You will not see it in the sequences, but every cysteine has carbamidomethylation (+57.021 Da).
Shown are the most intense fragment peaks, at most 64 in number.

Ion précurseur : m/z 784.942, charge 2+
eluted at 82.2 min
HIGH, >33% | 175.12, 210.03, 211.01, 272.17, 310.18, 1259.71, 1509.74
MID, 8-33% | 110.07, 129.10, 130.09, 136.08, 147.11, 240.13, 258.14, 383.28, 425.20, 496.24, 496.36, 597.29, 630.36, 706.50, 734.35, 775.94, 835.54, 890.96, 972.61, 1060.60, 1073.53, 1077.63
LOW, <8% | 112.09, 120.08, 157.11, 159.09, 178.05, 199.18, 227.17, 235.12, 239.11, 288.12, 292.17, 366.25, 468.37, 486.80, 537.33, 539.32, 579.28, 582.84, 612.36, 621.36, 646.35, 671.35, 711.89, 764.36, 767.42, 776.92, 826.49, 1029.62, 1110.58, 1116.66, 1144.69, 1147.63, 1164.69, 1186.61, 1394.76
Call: LLRIPLEHTADYK
Confidence: 0.99
Mods: none | Molecular formula: C72H117N19O20 | Calculated mass: 1567.8722 Da | Explained intensity: 49% | Cleavages seen: 10 of 12 | Protein: Kinteoplast poly(A) polymerase complex 1 subunit (LtaPh_3228700, A0A640KPE5) | Residues: 444-456 | Order taken from the database: P5-L6
Identified fragments: 110.07 = imm. H, 112.09 = imm. R-NH3, 129.10 = y1-H2O, 130.09 = y1-NH3, 136.08 = imm. Y, 147.11 = y1, 199.18 = a2, 227.17 = b2, 239.11 = int. HT, 288.12 = int. TAD, 292.17 = y2-H2O, 310.18 = y2, 366.25 = b3-NH3, 383.28 = b3, 425.20 = y3, 468.37 = a4, 486.80 = b8 2+, 496.24 = y4, 496.36 = b4, 537.33 = b9 2+, 579.28 = y5-H2O, 597.29 = y5, 621.36 = b11-H2O 2+, 630.36 = b11 2+, 706.50 = b6, 711.89 = b12 2+, 734.35 = y6, 775.94 = prec-H2O 2+, 835.54 = b7, 972.61 = b8, 1073.53 = y9, 1144.69 = b10, 1186.61 = y10, 1259.71 = b11

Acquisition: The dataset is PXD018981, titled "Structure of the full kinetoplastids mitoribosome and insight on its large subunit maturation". The study covers Leishmania tarentolae and Trypanosoma cruzi cruzi. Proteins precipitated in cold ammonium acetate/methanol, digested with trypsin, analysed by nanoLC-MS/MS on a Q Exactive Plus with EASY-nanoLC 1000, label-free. The peptides come from proteins digested with trypsin. These are HCD spectra.